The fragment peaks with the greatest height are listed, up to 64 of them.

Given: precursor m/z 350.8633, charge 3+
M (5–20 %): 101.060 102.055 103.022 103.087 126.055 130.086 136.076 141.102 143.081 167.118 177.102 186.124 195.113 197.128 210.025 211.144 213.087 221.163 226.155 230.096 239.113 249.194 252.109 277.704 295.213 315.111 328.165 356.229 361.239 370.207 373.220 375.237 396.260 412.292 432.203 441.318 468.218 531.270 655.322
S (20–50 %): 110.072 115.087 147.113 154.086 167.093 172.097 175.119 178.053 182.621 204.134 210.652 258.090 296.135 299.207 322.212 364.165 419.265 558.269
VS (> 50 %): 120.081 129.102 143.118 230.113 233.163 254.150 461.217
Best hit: [Carbamidomethyl]-LKPPPPC[Carbamidomethyl]GK, probability 50%; LK[Carbamidomethyl]PPPPC[Carbamidomethyl]GK, probability 15%; another sequence or form, probability 35%
Same sequence; the site is what is uncertain.
Annotation (first sequence): 129.102 -> y1-H2O, 130.086 -> y1-NH3, 141.102 -> b2-H2O++, 143.118 -> a1, 147.113 -> y1, 186.124 -> y2-H2O, 204.134 -> y2, 299.207 -> b2, 315.111 -> int. PC[Carbamidomethyl]G, 328.165 -> y6++, 364.165 -> y3, 396.260 -> b3, 461.217 -> y4, 558.269 -> y5, 655.322 -> y6

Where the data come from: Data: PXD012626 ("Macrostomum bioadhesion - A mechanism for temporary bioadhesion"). Sample source (organism): Macrostomum lignano. Recorded for this sample: strain: DV1; material: adhesive footprints. Proteins were proteolysed with trypsin. Run on Q Exactive, fragmented with HCD.